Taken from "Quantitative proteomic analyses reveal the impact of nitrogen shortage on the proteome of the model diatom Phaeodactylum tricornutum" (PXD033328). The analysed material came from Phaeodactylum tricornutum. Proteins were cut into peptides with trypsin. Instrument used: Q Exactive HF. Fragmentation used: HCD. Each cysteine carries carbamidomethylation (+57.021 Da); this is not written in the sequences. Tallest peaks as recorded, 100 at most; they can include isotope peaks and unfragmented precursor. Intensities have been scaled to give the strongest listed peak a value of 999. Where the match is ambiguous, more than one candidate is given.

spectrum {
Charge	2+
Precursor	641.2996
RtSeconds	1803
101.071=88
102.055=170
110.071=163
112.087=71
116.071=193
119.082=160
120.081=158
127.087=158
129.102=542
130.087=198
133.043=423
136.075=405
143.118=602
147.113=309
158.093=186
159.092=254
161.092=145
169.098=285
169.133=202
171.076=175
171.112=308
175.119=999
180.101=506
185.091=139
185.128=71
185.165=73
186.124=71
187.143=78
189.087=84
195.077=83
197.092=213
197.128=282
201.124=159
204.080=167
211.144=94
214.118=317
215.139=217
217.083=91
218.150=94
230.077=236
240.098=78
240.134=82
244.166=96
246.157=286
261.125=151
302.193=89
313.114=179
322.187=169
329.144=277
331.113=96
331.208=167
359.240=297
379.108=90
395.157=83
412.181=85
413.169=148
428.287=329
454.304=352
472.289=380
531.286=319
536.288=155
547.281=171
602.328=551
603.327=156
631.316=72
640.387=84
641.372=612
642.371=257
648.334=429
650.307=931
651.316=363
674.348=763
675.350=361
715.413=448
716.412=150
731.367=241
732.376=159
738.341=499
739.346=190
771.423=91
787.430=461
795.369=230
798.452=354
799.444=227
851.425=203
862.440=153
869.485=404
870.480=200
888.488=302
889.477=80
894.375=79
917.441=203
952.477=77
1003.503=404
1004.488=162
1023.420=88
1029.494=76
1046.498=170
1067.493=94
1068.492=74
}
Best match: STCAM(+15.99)LAGDIAR
Probability: 0.99
Explained intensity: 22%
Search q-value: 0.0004
Precursor neutral mass: 1280.585 Da
Order taken from the database: S1-T2, C3-A4, G8-D9
Fragment ions: 112.087 immonium R-NH3, 133.043 immonium C(cam), 158.093 y(1)-NH3, 161.092 a(2), 171.076 b(2)-H2O, 175.119 y(1), 189.087 b(2), 246.157 y(2), 331.113 b(3)-H2O, 359.240 y(3), 531.286 y(5), 602.328 y(6), 603.327 y(6) M+1, 715.413 y(7), 716.412 y(7) M+1, 798.452 y(8)-CH4SO, 862.440 y(8), 869.485 y(9)-CH4SO